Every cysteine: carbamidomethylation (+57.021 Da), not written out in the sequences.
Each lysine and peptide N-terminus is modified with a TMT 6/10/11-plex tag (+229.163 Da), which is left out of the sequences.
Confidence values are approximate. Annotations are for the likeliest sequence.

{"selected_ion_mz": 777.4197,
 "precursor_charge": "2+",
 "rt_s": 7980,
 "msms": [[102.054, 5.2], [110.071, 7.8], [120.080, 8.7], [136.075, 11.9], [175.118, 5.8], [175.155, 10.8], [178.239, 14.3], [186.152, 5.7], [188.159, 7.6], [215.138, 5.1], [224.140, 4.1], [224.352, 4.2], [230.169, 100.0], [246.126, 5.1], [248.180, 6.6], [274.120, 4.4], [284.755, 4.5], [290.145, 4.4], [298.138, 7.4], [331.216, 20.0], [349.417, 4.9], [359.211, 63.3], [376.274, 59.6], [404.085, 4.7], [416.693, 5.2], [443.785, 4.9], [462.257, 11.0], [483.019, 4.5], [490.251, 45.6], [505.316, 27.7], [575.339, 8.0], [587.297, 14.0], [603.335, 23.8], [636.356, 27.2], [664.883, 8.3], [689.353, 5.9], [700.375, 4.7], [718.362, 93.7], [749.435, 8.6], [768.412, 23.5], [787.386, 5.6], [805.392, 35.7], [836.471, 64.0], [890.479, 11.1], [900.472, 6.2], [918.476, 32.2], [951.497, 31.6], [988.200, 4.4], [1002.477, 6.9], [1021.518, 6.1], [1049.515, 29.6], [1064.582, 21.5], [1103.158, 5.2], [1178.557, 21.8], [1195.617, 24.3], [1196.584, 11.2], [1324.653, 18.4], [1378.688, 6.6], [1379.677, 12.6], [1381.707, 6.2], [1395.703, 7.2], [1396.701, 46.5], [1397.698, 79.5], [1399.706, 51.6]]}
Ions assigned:
imm(E): 102.054
whole tag: 230.169
a1: 331.216
b1: 359.211
y1: 376.274
a2: 462.257
b2: 490.251
y2: 505.316
a3: 575.339
b3: 603.335
y3: 636.356
b4: 718.362
y4: 749.435
prec-H2O++: 768.412
b5-H2O: 787.386
b5: 805.392
y5: 836.471
a6: 890.479
b6-H2O: 900.472
b6: 918.476
y6: 951.497
a7: 1021.518
b7: 1049.515
y7: 1064.582
b8: 1178.557
y8: 1195.617
Match: EMLDSLMEK (secure, 99%)
Elemental formula: C61[13C]8H118N12[15N]2O21S2
Error: +0.1 ppm
Intensity explained: 65%
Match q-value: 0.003
Source protein: Adenylate kinase 2, mitochondrial (AK2, A0ABI8AP21)
Neutral mass: 1552.825 Da
Termini: one end was not made by the enzyme
Order not shown by the fragments: none

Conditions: The biological source of the sample is Felis catus. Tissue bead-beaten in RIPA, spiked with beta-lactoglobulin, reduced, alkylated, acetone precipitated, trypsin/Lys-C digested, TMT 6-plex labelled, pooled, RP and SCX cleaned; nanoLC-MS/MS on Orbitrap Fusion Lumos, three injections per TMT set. Experimental condition: material: kidney cortex. Peptides were produced with trypsin as the protease. The measurements were made on Orbitrap Fusion Lumos.